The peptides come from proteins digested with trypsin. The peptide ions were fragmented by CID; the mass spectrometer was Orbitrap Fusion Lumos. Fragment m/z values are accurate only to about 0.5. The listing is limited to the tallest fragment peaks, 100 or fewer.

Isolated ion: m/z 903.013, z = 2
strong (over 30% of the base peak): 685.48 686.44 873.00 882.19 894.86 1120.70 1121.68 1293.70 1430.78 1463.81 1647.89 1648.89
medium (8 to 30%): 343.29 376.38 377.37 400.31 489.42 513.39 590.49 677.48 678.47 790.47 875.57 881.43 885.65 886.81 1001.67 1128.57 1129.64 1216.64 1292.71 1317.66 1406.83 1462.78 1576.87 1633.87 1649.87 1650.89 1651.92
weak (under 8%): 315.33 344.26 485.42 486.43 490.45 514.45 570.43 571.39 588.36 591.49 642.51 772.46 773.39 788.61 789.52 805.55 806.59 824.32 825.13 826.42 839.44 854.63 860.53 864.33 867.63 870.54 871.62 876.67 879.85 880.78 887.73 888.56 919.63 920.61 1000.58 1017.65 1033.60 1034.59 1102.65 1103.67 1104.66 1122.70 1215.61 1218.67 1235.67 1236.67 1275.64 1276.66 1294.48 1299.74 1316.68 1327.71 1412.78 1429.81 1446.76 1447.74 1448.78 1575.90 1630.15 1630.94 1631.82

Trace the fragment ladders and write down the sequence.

Neutral mass 1804.011 Da (precursor m/z 903.013, 2+).

y ladder as read from the C-terminus, with water plus a proton (19.018) as the base:
y1 376.38: +357.36 = K(+229.16)
y2 489.42: +113.04 = L/I
y3 590.49: +101.07 = T
y4 677.48: +86.99 = S
y5 805.55: +128.07 = Q
y6 919.63: +114.08 = N
y7 1033.60: +113.97 = N
y8 1120.70: +87.10 = S
y9 1235.67: +114.97 = D
y10 1292.71: +57.04 = G
y12 1462.78: +170.07 = a gap (could be A + V, or G + L/I, in either order)
Last y -> MH+ (whole peptide): 342.24 = L/I with the terminal +229.16

For the b series, read from the N-terminus and start from a proton (1.007):
b1 343.29: +342.28 = L/I with the terminal +229.16
b2 400.31: +57.02 = G
b3 513.39: +113.08 = L/I
b4 570.43: +57.04 = G
b5 685.48: +115.05 = D
b6 772.46: +86.98 = S
b8 1000.58: +228.12 = a gap (could be D + L/I, or E + V, or M + P, or N + N, in either order)
b9 1128.57: +127.99 = Q
b10 1215.61: +87.04 = S
b11 1316.68: +101.07 = T
b12 1429.81: +113.13 = L/I
Delta (MH+ - H2O - last b): 357.20 = K(+229.16)

The sequence assigned to this spectrum is (tmt)-LGLGDSNNQSTLK(tmt), and its computed mass is 1804.010 Da. These steps cannot tell L from I.

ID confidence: 99%
Fragment matches:
315.33,a1
343.29,b1
376.38,y1
377.37,y1 M+1
400.31,b2
485.42,a3
489.42,y2
490.45,y2 M+1
513.39,b3
514.45,b3 M+1
570.43,b4
590.49,y3
677.48,y4
685.48,b5
772.46,b6
788.61,y5-NH3
805.55,y5
894.86,precursor-NH3 2+
919.63,y6
1000.58,b8
1033.60,y7
1102.65,y8-H2O
1103.67,y8-NH3
1120.70,y8
1128.57,b9
1215.61,b10
1218.67,y9-NH3
1235.67,y9
1275.64,y10-NH3
1276.66,y10-NH3 M+1
1292.71,y10
1299.74,b11-NH3
1316.68,b11
1412.78,b12-NH3
1429.81,b12
1462.78,y12